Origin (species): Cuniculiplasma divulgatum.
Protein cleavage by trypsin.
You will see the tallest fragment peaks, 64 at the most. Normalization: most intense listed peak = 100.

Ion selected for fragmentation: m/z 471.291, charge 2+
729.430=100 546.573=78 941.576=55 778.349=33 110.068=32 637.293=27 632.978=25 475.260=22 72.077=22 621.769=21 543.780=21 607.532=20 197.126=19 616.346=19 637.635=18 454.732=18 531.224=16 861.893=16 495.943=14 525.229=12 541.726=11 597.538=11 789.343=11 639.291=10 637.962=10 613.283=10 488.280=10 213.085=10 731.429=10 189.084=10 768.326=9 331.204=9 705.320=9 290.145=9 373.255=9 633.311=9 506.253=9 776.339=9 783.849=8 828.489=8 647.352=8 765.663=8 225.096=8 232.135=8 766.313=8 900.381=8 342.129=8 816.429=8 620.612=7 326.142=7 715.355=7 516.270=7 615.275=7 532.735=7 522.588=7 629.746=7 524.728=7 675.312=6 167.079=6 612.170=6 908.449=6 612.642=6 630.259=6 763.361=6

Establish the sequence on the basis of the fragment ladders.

A neutral mass of 940.567 Da follows from the precursor at m/z 471.291 with charge 2+.

The y-ion series, read from the C-terminus, with a start of 19.018 (water plus a proton):
y 373.255: +354.237 = an unresolved gap
y 488.280: +115.025 = D
y 616.346: +128.066 = Q
y 729.430: +113.084 = L/I
y 828.489: +99.059 = V
From the end of the y ladder to the whole peptide (MH+): 113.09 = L/I

Putting the steps together: LVLQD[354.237 Da]. This is not a full sequence. L is written for L/I.

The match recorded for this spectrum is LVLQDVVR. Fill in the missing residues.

The gap of 354.237 is VVR, calculated 354.238.
Peptide mass: 940.571 Da (calculated).

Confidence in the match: high
Explained peaks: 373.255 (y3), 488.280 (y4), 616.346 (y5), 729.430 (y6), 828.489 (y7), 941.576 (precursor)